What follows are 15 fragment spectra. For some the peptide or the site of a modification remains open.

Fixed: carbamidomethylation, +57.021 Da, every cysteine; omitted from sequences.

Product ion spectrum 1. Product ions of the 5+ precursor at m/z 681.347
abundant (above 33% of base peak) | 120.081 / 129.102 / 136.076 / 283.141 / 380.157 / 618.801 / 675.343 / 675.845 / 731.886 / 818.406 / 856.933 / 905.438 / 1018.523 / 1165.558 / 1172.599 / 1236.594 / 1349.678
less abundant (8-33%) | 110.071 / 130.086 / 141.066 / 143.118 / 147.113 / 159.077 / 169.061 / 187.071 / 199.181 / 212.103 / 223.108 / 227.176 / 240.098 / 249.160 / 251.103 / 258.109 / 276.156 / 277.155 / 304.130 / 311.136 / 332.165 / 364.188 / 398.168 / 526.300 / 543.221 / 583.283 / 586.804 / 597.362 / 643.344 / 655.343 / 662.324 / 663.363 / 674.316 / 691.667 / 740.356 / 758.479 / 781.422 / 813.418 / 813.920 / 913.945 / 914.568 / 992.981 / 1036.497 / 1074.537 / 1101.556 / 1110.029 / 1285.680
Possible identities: unknown
Neutral mass: 3401.699 Da

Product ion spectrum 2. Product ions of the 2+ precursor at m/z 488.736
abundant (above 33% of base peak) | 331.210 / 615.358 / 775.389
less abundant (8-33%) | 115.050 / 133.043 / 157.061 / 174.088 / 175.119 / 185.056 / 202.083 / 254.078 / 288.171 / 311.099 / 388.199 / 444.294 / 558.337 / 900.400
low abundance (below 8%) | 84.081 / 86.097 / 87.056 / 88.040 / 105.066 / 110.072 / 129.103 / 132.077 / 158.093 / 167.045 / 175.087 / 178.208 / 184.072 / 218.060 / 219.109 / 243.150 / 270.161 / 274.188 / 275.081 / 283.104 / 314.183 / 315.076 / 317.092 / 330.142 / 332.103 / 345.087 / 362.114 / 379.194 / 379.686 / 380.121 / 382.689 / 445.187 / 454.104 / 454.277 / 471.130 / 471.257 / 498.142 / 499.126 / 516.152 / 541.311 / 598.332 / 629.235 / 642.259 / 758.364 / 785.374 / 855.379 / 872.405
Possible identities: {"SNCGNLGVR": 0.99}
Matched intensity: 75%
Cleavages seen: 7 of 8
Neutral mass: 975.457 Da
Peak identities: y7 (775.389), y6 (615.358), y3 (331.210), b2 (202.083), y4 (444.294), y5 (558.337), imm(C(cam)) (133.043), y1 (175.119), b2-NH3 (185.056), y7^2 (388.199), a2 (174.088), y8-NH3 (872.405), y2 (274.188), b3 (362.114), NCG internal (332.103), y6-NH3 (598.332), y7-NH3 (758.364), y7-NH3^2 (379.686), imm(L/I) (86.097), y5-NH3 (541.311), b5-NH3 (516.152), b3-NH3 (345.087), NC internal (275.081), imm(N) (87.056), CG internal (218.060), y3-NH3 (314.183), b2-H2O (184.072), b6-NH3 (629.235), y1-NH3 (158.093), CGNL internal (445.187)

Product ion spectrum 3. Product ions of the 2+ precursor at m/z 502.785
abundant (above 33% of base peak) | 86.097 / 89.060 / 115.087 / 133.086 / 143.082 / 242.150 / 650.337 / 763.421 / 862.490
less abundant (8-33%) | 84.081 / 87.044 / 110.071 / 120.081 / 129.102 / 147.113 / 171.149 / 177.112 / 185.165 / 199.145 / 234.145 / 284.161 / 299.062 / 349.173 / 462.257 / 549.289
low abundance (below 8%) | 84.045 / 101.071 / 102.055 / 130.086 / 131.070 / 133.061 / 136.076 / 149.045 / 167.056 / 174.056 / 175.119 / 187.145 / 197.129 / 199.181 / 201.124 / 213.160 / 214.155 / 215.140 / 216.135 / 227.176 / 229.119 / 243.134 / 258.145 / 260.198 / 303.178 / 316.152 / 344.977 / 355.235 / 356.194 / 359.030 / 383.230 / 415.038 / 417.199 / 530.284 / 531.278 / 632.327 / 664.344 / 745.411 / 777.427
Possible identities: {"(ac)-VVITSIDSK selected as M+1": 0.90}
Matched intensity: 39%
Cleavages seen: 8 of 8
Neutral mass: 1003.555 Da (M+1 peak)
Peak identities: y6 (650.337), y7 (763.421), imm(L/I) (86.097), y8 (862.490), y5 (549.289), y1-H2O (129.102), y2 (234.145), y3 (349.173), imm(K-NH3) (84.081), y4 (462.257), y1 (147.113), TSID internal (417.199), y1-NH3 (130.086), y6-H2O (632.327), y7-H2O (745.411), SID internal (316.152), a2 (213.160), y2-H2O (216.135), y5-H2O (531.278)

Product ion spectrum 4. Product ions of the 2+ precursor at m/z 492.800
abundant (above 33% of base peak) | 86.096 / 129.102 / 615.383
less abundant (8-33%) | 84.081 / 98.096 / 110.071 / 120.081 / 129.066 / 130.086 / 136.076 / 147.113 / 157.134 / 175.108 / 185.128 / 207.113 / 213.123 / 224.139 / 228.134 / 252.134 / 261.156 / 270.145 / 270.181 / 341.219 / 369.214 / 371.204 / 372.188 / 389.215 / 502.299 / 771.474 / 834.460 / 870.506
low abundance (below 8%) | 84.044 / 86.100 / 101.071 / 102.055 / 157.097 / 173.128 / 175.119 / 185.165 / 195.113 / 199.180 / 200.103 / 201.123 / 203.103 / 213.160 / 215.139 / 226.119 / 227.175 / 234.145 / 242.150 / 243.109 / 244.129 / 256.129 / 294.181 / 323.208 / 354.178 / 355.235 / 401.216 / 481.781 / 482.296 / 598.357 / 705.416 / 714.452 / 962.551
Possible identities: {"(ac)-KAQLLQNK": 0.90}
Matched intensity: 49%
Cleavages seen: 6 of 7
Neutral mass: 983.585 Da
Peak identities: imm(L/I) (86.096), y5 (615.383), y1-H2O (129.102), y4 (502.299), y2 (261.156), y3-NH3 (372.188), y3 (389.215), imm(K-NH3) (84.081), y1-NH3 (130.086), y1 (147.113), y3-H2O (371.204), b2-H2O (224.139), imm(Q) (101.071), imm(Q-NH3) (84.044), y2-NH3 (244.129), b2 (242.150), QLL internal (355.235), y5-NH3 (598.357)

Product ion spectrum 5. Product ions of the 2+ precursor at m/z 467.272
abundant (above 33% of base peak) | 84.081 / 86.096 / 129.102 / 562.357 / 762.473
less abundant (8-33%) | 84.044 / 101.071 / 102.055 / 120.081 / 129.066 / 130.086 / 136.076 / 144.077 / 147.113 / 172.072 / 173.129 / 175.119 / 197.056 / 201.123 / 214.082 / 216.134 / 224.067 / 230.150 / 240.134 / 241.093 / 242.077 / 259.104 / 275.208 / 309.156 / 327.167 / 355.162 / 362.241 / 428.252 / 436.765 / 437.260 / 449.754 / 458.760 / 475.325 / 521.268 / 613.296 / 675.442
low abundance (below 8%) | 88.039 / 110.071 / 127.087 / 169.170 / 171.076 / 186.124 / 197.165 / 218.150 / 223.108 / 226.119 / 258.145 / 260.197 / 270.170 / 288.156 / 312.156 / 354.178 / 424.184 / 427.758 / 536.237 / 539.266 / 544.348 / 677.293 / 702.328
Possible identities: {"(ac)-QLSSLSKK selected as M+1": 0.85}
Matched intensity: 49%
Cleavages seen: 6 of 7
Neutral mass: 932.529 Da (M+1 peak)
Peak identities: y1-H2O (129.102), imm(L/I) (86.096), y5 (562.357), y7 (762.473), imm(K-NH3) (84.081), y1 (147.113), imm(Q-NH3) (84.044), y3 (362.241), imm(Q) (101.071), y1-NH3 (130.086), y4 (475.325), y2 (275.208), b1 (171.076), LSS internal (288.156), y5-H2O (544.348)

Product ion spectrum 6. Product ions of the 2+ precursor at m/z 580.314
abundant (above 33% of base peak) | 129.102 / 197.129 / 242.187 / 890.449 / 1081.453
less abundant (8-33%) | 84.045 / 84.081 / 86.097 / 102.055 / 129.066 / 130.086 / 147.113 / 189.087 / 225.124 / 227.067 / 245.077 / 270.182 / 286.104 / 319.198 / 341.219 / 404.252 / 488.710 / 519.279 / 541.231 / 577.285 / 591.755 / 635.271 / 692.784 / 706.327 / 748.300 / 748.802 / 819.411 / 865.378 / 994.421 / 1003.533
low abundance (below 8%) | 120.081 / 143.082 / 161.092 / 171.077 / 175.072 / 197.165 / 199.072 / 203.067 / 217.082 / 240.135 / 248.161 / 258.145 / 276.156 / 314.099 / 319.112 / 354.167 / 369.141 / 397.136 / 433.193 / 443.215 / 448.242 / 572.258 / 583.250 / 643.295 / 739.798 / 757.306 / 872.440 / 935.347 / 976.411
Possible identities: {"RLEN(deam)EIKEK": 0.90}
Matched intensity: 34%
Cleavages seen: 5 of 8
Neutral mass: 1158.613 Da
Peak identities: y1-H2O (129.102), y7 (890.449), imm(L/I) (86.097), imm(E) (102.055), y8 (1003.533), y1 (147.113), imm(K-NH3) (84.081), imm(E-H2O) (84.045), y3 (404.252), y1-NH3 (130.086), y2-H2O (258.145), y2 (276.156), y7-H2O (872.440)

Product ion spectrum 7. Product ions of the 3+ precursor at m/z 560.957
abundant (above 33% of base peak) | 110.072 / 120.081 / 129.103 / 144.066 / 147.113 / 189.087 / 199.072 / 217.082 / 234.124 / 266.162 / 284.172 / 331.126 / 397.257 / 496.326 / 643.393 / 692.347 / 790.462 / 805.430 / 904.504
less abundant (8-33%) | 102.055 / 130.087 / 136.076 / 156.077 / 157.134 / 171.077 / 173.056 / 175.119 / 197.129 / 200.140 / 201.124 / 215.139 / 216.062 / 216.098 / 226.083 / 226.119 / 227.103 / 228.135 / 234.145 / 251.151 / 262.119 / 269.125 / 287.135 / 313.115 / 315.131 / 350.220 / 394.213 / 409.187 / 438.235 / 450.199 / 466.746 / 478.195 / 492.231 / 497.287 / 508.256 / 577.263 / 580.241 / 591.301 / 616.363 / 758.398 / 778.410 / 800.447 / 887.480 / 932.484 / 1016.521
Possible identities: unassigned
Neutral mass: 1679.849 Da

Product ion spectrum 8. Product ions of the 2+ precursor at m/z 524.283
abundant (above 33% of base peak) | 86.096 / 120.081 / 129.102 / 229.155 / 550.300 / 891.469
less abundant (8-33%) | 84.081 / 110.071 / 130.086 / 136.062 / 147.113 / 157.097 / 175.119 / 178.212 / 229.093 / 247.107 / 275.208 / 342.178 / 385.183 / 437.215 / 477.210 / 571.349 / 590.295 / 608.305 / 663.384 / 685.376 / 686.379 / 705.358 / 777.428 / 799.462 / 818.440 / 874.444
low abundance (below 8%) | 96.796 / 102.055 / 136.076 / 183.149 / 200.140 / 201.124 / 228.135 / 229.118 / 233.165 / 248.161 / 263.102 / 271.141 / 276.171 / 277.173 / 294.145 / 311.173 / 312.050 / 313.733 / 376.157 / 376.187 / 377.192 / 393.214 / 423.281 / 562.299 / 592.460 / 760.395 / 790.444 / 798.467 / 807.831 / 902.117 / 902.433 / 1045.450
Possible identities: {"(ac)-INNLIFDR selected as M+1": 0.90}
Matched intensity: 39%
Cleavages seen: 6 of 7
Neutral mass: 1046.551 Da (M+1 peak)
Peak identities: imm(F) (120.081), imm(L/I) (86.096), y4 (550.300), y7 (891.469), y3 (437.215), y7-NH3 (874.444), y1 (175.119), NNL internal (342.178), y5 (663.384), y6 (777.428), IFD internal (376.187), y6-NH3 (760.395)

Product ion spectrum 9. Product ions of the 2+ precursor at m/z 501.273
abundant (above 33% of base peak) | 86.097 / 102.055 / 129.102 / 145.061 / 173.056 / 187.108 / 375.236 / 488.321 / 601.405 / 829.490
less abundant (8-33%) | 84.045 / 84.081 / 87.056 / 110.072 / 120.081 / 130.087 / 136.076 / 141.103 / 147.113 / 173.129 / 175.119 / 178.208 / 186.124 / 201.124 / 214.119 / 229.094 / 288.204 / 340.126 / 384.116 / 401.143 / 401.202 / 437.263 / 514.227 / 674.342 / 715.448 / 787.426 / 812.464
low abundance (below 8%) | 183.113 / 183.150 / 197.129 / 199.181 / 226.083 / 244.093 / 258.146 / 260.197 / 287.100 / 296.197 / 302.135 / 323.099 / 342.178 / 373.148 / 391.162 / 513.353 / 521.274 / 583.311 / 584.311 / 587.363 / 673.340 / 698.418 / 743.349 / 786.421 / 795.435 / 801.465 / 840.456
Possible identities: {"N(deam)GNRAIN(deam)LK": 0.80, "NGN(deam)RAIN(deam)LK": 0.10, "N(deam)GNR(cit)AINLK": 0.05}
The peaks do not settle the modification site.
Neutral mass: 1000.531 Da
Peak identities (first sequence): imm(L/I) (86.097), y7 (829.490), y1-H2O (129.102), b2 (173.056), a2 (145.061), imm(K-NH3) (84.081), y7-NH3 (812.464), y6 (715.448), y1 (147.113), imm(N) (87.056), y1-NH3 (130.087), b3 (287.100), y2 (260.197), y6-NH3 (698.418)

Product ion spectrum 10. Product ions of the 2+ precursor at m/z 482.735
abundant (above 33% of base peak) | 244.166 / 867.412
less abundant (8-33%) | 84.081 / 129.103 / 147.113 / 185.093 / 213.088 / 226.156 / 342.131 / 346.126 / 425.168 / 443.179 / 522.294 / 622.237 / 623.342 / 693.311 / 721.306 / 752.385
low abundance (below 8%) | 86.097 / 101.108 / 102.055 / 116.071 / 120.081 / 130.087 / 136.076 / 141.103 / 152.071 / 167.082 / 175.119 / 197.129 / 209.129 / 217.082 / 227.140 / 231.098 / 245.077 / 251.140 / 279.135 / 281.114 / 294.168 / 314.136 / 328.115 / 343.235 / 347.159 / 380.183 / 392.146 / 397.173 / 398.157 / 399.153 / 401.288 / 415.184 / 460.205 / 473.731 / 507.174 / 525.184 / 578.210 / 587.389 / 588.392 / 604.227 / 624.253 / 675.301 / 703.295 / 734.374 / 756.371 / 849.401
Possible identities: no peptide assigned
Neutral mass: 963.455 Da

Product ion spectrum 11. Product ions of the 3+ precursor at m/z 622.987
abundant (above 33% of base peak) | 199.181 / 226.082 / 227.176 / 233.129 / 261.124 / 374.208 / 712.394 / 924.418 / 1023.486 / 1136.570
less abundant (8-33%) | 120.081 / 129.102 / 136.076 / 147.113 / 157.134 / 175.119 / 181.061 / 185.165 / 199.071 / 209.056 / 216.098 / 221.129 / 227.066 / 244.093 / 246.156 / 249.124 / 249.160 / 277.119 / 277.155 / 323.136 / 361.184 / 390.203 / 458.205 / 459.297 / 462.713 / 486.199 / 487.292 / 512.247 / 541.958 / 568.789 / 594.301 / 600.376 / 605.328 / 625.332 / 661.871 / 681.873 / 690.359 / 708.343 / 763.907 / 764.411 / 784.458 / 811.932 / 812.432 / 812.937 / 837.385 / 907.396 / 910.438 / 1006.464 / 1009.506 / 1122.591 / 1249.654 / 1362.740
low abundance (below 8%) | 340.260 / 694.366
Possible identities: {"QN(deam)PFLLT(ph)KILLNEDQ": 0.65, "Q(deam)NPFLLT(ph)KILLNEDQ": 0.25}
The peaks do not settle the modification site.
Neutral mass: 1865.939 Da
Peak identities (first sequence): b8 (1023.486), b9 (1136.570), b2-H2O (226.082), b14-H3PO4^2 iso2 (812.937), b10 (1249.654), b2 (244.093), b10^2 (625.332), b9^2 (568.789), b11^2 (681.873), b3-H2O (323.136), b14-H3PO4^2 iso1 (812.432), imm(F) (120.081), b8^2 (512.247), y11^2 (690.359), b14-H3PO4^2 (811.932), a2 (216.098), b11 (1362.740), b8-NH3 (1006.464), b2-NH3 (227.066), ILL internal (340.260)

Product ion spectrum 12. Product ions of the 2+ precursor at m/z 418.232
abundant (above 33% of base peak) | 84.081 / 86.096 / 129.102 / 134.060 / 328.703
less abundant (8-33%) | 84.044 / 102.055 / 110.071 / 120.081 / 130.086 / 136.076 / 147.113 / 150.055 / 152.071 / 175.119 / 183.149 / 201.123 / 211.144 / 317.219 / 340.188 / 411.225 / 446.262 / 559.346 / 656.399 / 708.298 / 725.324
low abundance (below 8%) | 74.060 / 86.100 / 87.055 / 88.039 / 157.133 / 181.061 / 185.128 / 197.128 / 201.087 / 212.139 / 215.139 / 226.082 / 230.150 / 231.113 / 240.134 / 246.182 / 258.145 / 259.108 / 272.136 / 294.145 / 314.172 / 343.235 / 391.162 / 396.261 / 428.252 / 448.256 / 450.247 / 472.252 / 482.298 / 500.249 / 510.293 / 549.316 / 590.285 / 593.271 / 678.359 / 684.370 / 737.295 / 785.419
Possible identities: {"(ac)-FSIEIGK": 0.99}
Matched intensity: 43%
Cleavages seen: 4 of 6
Neutral mass: 834.449 Da
Peak identities: y1-H2O (129.102), imm(L/I) (86.096), imm(K-NH3) (84.081), y1 (147.113), imm(F) (120.081), y5 (559.346), y4 (446.262), y1-NH3 (130.086), imm(E-H2O) (84.044), y3 (317.219), imm(E) (102.055), y4-H2O (428.252), b2-H2O (259.108)

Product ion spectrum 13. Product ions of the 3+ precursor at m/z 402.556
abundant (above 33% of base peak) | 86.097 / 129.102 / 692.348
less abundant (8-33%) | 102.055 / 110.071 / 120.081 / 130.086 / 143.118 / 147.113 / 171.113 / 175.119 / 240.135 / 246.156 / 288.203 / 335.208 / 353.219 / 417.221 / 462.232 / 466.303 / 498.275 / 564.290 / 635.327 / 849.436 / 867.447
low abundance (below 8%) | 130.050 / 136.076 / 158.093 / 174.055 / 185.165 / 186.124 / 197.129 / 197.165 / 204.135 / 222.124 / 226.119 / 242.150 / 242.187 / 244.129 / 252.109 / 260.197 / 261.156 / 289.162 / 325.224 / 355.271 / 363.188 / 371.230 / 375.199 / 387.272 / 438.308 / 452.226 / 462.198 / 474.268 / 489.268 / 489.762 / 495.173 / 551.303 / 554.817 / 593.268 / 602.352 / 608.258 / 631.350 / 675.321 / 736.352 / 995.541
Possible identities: {"KIIM(ox)ELSEAR": 0.99}
Matched intensity: 21%
Cleavages seen: 7 of 9
Neutral mass: 1204.646 Da
Peak identities: imm(L/I) (86.097), y1 (175.119), y4 (462.232), imm(E) (102.055), y2 (246.156), b4-CH4SO (438.308), b5 (631.350), b2 (242.187), b3 (355.271), y3 (375.199), y1-NH3 (158.093)

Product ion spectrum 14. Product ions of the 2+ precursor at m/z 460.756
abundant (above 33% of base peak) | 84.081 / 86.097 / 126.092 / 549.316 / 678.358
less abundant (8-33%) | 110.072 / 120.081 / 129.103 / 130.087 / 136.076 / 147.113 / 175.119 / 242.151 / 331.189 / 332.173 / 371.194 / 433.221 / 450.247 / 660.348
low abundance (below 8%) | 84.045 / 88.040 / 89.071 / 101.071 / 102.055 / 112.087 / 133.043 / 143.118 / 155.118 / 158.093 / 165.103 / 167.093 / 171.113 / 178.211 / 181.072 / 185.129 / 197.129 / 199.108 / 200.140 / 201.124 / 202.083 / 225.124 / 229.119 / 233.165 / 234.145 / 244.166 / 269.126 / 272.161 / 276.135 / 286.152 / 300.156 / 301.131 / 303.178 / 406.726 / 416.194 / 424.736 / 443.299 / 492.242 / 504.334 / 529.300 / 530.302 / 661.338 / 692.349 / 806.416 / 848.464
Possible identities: {"(ac)-AKEVFQR selected as M+1": 0.98}
Matched intensity: 50%
Cleavages seen: 5 of 6
Neutral mass: 919.497 Da (M+1 peak)
Peak identities: y5 (678.358), y4 (549.316), imm(K-NH3) (84.081), b2 (242.151), y1 (175.119), y3 (450.247), imm(F) (120.081), y5-H2O (660.348), y3-NH3 (433.221), b3 (371.194), b2-NH3 (225.124), y2-NH3 (286.152), imm(E) (102.055), y2 (303.178), y5-NH3 (661.338), FQ internal (276.135), imm(E-H2O) (84.045), EV-CO internal (201.124), y1-NH3 (158.093), EV internal (229.119), imm(Q) (101.071), imm(R-NH3) (112.087)

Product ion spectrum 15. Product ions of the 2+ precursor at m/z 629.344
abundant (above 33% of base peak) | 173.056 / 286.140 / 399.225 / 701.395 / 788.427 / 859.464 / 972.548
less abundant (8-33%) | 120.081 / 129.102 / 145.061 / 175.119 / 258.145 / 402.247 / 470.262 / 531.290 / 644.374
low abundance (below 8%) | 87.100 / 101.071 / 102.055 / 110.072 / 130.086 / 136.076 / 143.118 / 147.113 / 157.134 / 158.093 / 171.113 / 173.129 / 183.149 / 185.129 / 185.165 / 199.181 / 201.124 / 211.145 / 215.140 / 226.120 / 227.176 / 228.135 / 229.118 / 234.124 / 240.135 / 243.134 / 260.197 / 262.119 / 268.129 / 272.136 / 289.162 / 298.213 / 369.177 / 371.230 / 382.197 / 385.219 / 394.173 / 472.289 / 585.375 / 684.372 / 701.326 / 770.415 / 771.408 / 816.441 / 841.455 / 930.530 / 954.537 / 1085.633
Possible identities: {"(ac)-EILASGIELNR selected as M+1": 0.90}
Matched intensity: 62%
Cleavages seen: 10 of 10
Neutral mass: 1256.673 Da (M+1 peak)
Peak identities: y8 (859.464), y7 (788.427), y9 (972.548), y6 (701.395), y4 (531.290), y1 (175.119), SGI internal (258.145), y3 (402.247), IELN internal (470.262), SG internal (145.061), y5 (644.374), y10 (1085.633), y8-H2O (841.455), IL-CO internal (199.181), imm(E) (102.055), IL internal (227.176), IE-CO internal (215.140), y2 (289.162), LA-CO internal (157.134), y2-NH3 (272.136), LA internal (185.129), y9-H2O (954.537), y7-NH3 (771.408), IE internal (243.134), SGI-H2O internal (240.135), y3-NH3 (385.219), y7-H2O (770.415), LN internal (228.135), GI-CO internal (143.118), ILA internal (298.213), y6-NH3 (684.372), y1-NH3 (158.093), GI internal (171.113)

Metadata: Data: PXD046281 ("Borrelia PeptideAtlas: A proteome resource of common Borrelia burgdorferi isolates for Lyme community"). The biological source of the sample is Borreliella burgdorferi.